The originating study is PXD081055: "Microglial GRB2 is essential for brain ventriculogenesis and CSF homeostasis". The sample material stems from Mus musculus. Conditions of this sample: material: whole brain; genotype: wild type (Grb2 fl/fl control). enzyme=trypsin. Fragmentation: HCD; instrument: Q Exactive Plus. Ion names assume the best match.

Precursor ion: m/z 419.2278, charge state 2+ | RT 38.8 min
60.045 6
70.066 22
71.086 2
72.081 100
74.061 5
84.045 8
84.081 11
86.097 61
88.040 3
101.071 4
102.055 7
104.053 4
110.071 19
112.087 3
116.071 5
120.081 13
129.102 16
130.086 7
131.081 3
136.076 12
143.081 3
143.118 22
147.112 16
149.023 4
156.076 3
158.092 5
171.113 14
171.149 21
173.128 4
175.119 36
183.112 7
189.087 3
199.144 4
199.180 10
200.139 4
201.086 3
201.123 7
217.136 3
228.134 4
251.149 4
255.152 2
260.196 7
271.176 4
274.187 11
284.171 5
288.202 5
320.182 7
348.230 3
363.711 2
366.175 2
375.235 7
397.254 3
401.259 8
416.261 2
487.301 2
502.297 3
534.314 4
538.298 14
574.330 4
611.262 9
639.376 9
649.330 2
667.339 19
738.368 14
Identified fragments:
72.081: imm(V)
74.061: imm(T)
84.045: imm(E-H2O)
102.055: imm(E)
112.087: imm(R-NH3)
136.076: imm(Y)
143.118: a2
158.092: y1-NH3
171.113: b2
173.128: internal TV-CO
175.119: y1
183.112: internal TV-H2O
201.086: internal AE
201.123: internal TV
274.187: y2
375.235: y3
538.298: y4
649.330: y5-H2O
667.339: y5
ID: VAEYTVR
How sure: near certain
Not ruled out: none
Precursor mass error: +2.2 ppm
Backbone bonds with an ion: 5 of 6
Neutral mass: 836.441 Da
Order not shown by the fragments: V1-A2